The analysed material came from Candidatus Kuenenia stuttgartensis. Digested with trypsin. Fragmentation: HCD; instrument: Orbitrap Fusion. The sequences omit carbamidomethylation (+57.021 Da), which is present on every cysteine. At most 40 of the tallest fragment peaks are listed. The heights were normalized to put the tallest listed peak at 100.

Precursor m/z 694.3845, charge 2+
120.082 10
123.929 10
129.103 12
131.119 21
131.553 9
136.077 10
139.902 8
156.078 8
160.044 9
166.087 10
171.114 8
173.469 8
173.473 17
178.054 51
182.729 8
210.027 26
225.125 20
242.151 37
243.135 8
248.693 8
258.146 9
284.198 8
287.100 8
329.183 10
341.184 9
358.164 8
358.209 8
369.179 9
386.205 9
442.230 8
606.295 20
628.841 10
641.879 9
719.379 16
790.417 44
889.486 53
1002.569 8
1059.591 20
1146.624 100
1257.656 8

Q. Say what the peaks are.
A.
606.295: y5
719.379: y6
790.417: y7
889.486: y8
1002.569: y9
1059.591: y10
1146.624: y11
242.151: b2
329.183: b3
386.205: b4
129.103: y1-H2O
1257.656: y12-NH3
628.841: y12-H2O++
225.125: b2-NH3
369.179: b4-NH3
358.209: a4
171.114: GI internal
258.146: SGI internal
284.198: IVA internal

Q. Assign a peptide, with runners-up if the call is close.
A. IQSGIVAINDMVK
Match probability: 0.99

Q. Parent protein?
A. Similar to succinate-semialdehyde dehydrogenase [NADP+] (gabD, Q1Q6T5, Kuenenia stuttgartiensis), residues 406 to 418.

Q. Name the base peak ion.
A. For m/z 1146.624, the assignment is y11: the last 11 residues (SGIVAINDMVK), charge 1+.

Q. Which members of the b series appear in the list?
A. b2, b3 and b4.